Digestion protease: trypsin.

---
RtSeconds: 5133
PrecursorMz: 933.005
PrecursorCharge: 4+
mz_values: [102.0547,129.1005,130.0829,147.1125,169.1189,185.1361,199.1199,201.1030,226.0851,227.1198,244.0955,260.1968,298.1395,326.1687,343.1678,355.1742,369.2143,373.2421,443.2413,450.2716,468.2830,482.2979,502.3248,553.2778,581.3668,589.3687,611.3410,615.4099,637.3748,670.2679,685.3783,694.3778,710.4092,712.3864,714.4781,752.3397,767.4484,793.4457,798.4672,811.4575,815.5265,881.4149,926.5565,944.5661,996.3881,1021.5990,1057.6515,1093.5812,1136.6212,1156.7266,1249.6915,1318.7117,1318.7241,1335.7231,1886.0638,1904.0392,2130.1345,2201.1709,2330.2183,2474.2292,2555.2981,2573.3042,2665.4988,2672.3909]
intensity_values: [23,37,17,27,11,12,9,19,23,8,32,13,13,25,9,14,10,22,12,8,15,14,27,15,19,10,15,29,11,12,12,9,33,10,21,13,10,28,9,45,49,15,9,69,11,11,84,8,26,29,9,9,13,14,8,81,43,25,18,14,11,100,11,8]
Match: VPASLLETPIDLSLKPNDPEAENEVLETVLELIK
Confidence: 98%
Formula: C167H278N38O57
Monoisotopic mass: 3728.0023 Da
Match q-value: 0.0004
Residues whose order the peaks leave open: V1-L5, P9-I10, L12-D18, P19-E20, N23-E24, E31-L32
Peaks accounted for: [(102.0547, "immonium E"), (147.1125, "y1"), (244.0955, "internal EN"), (260.1968, "y2"), (298.1395, "internal PEA"), (369.2143, "internal PASL"), (450.2716, "b5-18"), (468.2830, "b5"), (482.2979, "internal PASLL"), (502.3248, "y4"), (581.3668, "b6"), (611.3410, "internal PASLLE"), (615.4099, "y5"), (670.2679, "internal PEAENE"), (710.4092, "b7"), (714.4781, "y6"), (793.4457, "b8-18"), (811.4575, "b8"), (815.5265, "y7"), (926.5565, "y8-18"), (944.5661, "y8"), (1021.5990, "b10"), (1057.6515, "y9"), (1136.6212, "b11"), (1156.7266, "y10"), (1318.7241, "b13-18"), (1904.0392, "b18"), (2130.1345, "b20"), (2201.1709, "b21"), (2330.2183, "b22"), (2555.2981, "b24-18"), (2573.3042, "b24"), (2672.3909, "b25")]